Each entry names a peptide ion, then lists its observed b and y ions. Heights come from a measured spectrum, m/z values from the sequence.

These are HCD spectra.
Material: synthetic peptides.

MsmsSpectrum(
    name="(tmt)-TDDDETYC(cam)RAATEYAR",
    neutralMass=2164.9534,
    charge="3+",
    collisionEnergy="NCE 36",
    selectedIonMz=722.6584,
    peaks={745.838: (100, "y12++"), 879.378: (93, "b13++"), 676.299: (84, "b4"), 175.119: (83, "y1"), 781.384: (57, "y7"), 805.341: (51, "b5"), 681.317: (50, "y11++"), 803.352: (48, "y13++"), 561.272: (46, "b3"), 996.428: (42, "b15++"), 409.219: (40, "y3"), 906.389: (38, "b6"), 960.910: (38, "b14++"), 860.865: (35, "y14++"), 710.347: (32, "y6"), 446.245: (26, "b2"), 1069.452: (23, "b7"), 639.310: (22, "y5"), 693.296: (18, "b9++"), 814.857: (16, "b12++"), 918.379: (12, "y15++"), 331.218: (11, "b1"), 764.333: (11, "b11++"), 538.262: (10, "y4"), 246.156: (9, "y2"), 469.246: (7, "y8++"), 630.793: (7, "y10++"), 549.261: (6, "y9++"), 728.814: (5, "b10++"), 1229.483: (4, "b8")}
)

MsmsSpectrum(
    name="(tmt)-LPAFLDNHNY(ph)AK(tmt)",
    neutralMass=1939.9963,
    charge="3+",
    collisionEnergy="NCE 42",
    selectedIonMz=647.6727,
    peaks={343.254: (100, "b1"), 376.276: (76, "y1"), 447.313: (46, "y2"), 511.344: (44, "b3"), 658.413: (42, "b4"), 804.385: (39, "y4"), 690.343: (27, "y3"), 886.524: (26, "b6"), 471.226: (17, "y5++"), 1000.567: (16, "b7"), 771.497: (10, "b5"), 799.882: (10, "y11++"), 440.307: (6, "b2")}
)

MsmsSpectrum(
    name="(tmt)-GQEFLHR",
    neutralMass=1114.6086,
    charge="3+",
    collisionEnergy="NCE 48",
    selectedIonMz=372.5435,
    peaks={287.192: (100, "b1"), 175.119: (94, "y1"), 415.250: (54, "b2"), 312.178: (34, "y2"), 425.262: (14, "y3"), 544.293: (12, "b3"), 156.593: (10, "y2++"), 572.330: (2, "y4")}
)

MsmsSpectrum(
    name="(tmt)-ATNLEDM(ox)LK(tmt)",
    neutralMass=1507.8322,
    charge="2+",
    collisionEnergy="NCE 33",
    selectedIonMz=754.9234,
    peaks={873.452: (100, "b6"), 376.276: (69, "y1"), 301.207: (57, "b1"), 516.298: (40, "b3"), 629.382: (38, "b4"), 636.395: (36, "y3"), 758.425: (36, "b5"), 402.255: (28, "b2"), 489.360: (26, "y2"), 751.422: (11, "y4"), 880.465: (10, "y5"), 1020.487: (8, "b7"), 1133.571: (8, "b8"), 1208.639: (8, "y8"), 993.549: (5, "y6"), 1107.592: (3, "y7")}
)

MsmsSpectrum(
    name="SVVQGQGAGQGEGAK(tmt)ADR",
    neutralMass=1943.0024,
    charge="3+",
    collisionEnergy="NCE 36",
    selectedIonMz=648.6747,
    peaks={765.895: (100, "y14++"), 673.355: (47, "y12++"), 187.108: (42, "b2"), 175.119: (25, "y1"), 609.325: (25, "y10++"), 829.924: (22, "y15++"), 737.384: (17, "y13++"), 879.458: (17, "y16++"), 516.785: (12, "y8++"), 644.844: (12, "y11++"), 423.753: (9, "y6++"), 286.176: (8, "b3"), 1032.564: (6, "y8"), 1217.644: (6, "y10"), 846.500: (5, "y6"), 580.815: (4, "y9++"), 290.146: (3, "y2"), 361.183: (3, "y3"), 1345.702: (3, "y12")}
)